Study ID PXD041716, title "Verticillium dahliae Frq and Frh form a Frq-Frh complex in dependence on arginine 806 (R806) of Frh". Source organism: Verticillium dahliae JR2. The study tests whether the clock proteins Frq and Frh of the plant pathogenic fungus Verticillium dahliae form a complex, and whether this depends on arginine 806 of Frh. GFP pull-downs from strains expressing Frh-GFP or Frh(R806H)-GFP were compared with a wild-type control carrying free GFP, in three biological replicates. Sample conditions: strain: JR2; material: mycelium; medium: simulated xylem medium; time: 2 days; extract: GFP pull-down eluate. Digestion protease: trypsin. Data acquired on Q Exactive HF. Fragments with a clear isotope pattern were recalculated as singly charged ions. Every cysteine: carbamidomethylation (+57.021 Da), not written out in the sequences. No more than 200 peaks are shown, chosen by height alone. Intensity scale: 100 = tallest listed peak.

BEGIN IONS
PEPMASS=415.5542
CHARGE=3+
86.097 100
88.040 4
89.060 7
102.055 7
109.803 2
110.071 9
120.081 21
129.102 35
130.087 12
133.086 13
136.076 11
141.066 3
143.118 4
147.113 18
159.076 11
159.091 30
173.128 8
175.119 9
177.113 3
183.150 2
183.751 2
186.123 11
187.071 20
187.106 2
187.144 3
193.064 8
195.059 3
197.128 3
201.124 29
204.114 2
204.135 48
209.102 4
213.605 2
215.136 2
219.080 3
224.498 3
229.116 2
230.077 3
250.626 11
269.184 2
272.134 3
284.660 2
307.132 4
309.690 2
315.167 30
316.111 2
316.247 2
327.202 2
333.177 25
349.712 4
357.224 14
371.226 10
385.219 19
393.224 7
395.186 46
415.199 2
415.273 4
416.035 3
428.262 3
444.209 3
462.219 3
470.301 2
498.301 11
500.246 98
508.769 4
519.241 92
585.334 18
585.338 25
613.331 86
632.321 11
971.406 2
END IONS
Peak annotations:
mz,ion
86.097,imm. L/I
88.040,a1
102.055,imm. E
129.102,y1-H2O
130.087,y1-NH3
147.113,y1
159.076,internal GE-CO
186.123,y2-H2O
187.071,internal GE
187.106,y2-NH3
201.124,a2
204.135,y2
229.116,b2
250.626,b4++
272.134,internal RD
315.167,y3-H2O
316.111,internal GEE
333.177,y3
357.224,a3
385.219,b3
444.209,y4-H2O
462.219,y4
498.301,internal IRDI
500.246,b4
508.769,y9++
519.241,y5
585.334,a5
613.331,b5
632.321,y6
Candidate: DIRDILGEEGK
Estimated confidence: confident
Chemical formula: C52H89N15O20 | Monoisotopic mass: 1243.6408 Da | Error: -0.0 ppm | Matched intensity: 72% | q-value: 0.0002 | Organism: Verticillium dahliae | Residues whose order the peaks leave open: D1-I2